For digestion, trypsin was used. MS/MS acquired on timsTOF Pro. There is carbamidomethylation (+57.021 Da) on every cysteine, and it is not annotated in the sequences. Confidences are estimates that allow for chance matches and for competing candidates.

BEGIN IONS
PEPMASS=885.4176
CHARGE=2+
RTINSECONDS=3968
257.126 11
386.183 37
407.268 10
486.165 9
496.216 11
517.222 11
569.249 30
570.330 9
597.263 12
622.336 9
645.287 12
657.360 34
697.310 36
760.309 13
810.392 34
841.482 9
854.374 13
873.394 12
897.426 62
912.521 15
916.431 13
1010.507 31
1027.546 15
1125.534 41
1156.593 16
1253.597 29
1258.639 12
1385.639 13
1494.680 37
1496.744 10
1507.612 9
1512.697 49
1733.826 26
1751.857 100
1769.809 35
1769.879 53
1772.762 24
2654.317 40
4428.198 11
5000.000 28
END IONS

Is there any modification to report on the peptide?
None.

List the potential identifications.
AWQMQDLSLQCAYR 90%

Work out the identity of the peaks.
569.249 [y4], 697.310 [y5 +Q], 810.392 [y6 +L], 897.426 [y7 +S], 1010.507 [y8 +L], 1125.534 [y9 +D], 1253.597 [y10 +Q], 1512.697 [y12 +QM], 386.183 [b3 +AWQ], 517.222 [b4 +M], 645.287 [b5 +Q], 760.309 [b6 +D], 873.394 [b7 +L], 1494.680 [y12-H2O], 1769.809 [p]

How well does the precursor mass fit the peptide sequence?
Error +10.2 ppm vs. calculated m/z 885.4085.

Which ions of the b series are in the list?
b3, b4, b5, b6 and b7.

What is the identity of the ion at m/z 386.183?
m/z 386.183 is b3: the first 3 residues (AWQ), charge 1+.

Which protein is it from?
PHD-type domain-containing protein (XAT740_LOCUS17707, A0A814N4J9, Adineta ricciae), residues 1486 to 1499 (other genes whose proteins hold it: 8).